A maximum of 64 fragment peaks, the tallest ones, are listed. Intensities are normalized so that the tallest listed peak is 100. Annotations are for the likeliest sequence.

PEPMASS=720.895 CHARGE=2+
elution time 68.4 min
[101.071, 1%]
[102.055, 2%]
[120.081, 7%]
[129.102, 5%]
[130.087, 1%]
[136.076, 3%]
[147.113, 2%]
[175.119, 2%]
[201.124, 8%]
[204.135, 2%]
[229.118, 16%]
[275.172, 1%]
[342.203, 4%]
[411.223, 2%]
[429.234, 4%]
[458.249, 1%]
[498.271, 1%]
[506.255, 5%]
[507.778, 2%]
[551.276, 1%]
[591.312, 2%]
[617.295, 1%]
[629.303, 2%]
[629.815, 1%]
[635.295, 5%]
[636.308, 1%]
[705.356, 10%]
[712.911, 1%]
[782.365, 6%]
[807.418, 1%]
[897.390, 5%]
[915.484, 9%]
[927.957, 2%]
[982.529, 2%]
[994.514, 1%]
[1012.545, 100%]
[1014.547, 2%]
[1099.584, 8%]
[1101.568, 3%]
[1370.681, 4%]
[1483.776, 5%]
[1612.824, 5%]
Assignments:
immonium Q	101.071
immonium E	102.055
immonium F	120.081
y1-H2O	129.102
y1-NH3	130.087
y1	147.113
a2	201.124
b2	229.118
y2	275.172
b3	342.203
b4-H2O	411.223
b4	429.234
y8 2+	458.249
internal PPLPAD	591.312
y6	705.356
y8	915.484
y9	1012.545
y10	1099.584
Proposed peptide: VELSPPLPADFQK (0.90)
Formula: C67H105N15O20 | Theoretical neutral mass: 1439.7660 Da | Share of listed intensity explained: 74% | Bonds covered: 7 of 12 | From protein: ATP synthase subunit g (ATPsynGL, Q9VLY0) | Observed mass: 1439.775 Da | Order taken from the database: V1-E2, P6-L7, P8-F11

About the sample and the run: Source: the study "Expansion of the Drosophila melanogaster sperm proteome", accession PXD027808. The sample is from Drosophila melanogaster. Proteins were subjected to digestion with trypsin. What were the spectra measured on? Q Exactive.